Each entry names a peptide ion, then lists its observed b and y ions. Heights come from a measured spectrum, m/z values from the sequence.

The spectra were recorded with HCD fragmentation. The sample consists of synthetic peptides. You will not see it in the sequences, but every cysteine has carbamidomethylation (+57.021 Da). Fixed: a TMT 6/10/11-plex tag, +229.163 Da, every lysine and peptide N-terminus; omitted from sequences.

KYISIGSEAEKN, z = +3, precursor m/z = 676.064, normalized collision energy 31
375.749: 333 = b2(2+)
432.291: 1000 = b3(2+)
475.807: 1000 = b4(2+)
490.319: 333 = y2
532.349: 667 = b5(2+)
560.860: 667 = b6(2+)
604.376: 333 = b7(2+)
619.361: 333 = y3
668.897: 1000 = b8(2+)
690.398: 667 = y4
704.416: 333 = b9(2+)
768.937: 333 = b10(2+)
963.494: 667 = y7

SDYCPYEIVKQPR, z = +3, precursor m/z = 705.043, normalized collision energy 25
175.119: 100 = y1
272.172: 160 = y2
379.248: 50 = y4(2+)
400.230: 90 = y3
428.782: 90 = y5(2+)
432.229: 610 = b2
485.324: 720 = y6(2+)
549.845: 60 = y7(2+)
595.292: 120 = b3
679.903: 300 = y9(2+)
755.323: 480 = b4
759.919: 80 = y10(2+)
841.450: 1000 = y11(2+)
856.557: 150 = y5
857.450: 230 = b10(2+)
898.964: 190 = y12(2+)
921.479: 470 = b11(2+)
969.641: 100 = y6
970.005: 130 = b12(2+)
1098.683: 100 = y7
1144.482: 360 = b7

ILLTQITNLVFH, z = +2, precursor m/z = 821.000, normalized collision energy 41
156.077: 1000 = y1
303.145: 220 = y2
343.254: 280 = b1
456.338: 330 = b2
569.422: 350 = b3
670.470: 290 = b4
798.529: 690 = b5
911.613: 200 = b6
1012.660: 100 = b7
1126.703: 160 = b8

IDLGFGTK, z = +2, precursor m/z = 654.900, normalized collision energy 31
343.254: 400 = b1
376.276: 200 = y1
458.281: 1000 = b2
477.323: 70 = y2
534.345: 280 = y3
571.365: 410 = b3
628.387: 210 = b4
681.413: 170 = y4
738.435: 550 = y5
775.455: 150 = b5
832.477: 80 = b6
851.519: 680 = y6
933.524: 100 = b7
966.546: 510 = y7

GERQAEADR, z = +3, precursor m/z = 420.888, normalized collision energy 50
175.119: 1000 = y1
181.095: 90 = y3(2+)
286.671: 80 = b3(2+)
287.192: 210 = b1
290.146: 60 = y2
350.701: 30 = b4(2+)
361.183: 150 = y3
416.234: 170 = b2
450.740: 20 = b6(2+)
490.226: 80 = y4
561.263: 100 = y5
572.335: 90 = b3
689.321: 50 = y6

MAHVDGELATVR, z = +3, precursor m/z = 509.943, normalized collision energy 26
175.119: 67 = y1
285.157: 933 = b3(2+)
334.691: 333 = b4(2+)
375.235: 67 = y3
392.205: 800 = b5(2+)
420.715: 133 = b6(2+)
432.248: 200 = b2
446.272: 267 = y4
485.237: 533 = b7(2+)
541.779: 200 = b8(2+)
559.356: 333 = y5
569.307: 733 = b3
577.297: 67 = b9(2+)
688.399: 67 = y6
745.420: 467 = y7
860.447: 1000 = y8
959.516: 200 = y9